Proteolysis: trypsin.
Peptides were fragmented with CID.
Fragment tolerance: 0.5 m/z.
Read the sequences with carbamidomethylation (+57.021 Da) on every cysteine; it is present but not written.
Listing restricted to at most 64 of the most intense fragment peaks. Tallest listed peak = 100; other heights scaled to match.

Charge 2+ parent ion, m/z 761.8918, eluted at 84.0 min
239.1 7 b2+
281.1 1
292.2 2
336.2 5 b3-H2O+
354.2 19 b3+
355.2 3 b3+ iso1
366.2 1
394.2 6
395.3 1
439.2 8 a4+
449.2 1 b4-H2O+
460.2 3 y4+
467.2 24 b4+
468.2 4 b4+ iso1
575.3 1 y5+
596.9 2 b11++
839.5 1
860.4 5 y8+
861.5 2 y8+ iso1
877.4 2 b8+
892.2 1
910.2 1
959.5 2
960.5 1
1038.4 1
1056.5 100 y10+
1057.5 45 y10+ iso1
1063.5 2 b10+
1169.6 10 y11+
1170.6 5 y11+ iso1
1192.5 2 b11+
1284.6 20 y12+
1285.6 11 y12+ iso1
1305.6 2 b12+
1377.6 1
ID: THDIPVVDADEIAK [0.99]
PTMs: none | Share of listed intensity explained: 93% | Residues whose order the peaks leave open: T1-H2, P5-V6, V7-D8, A13-K14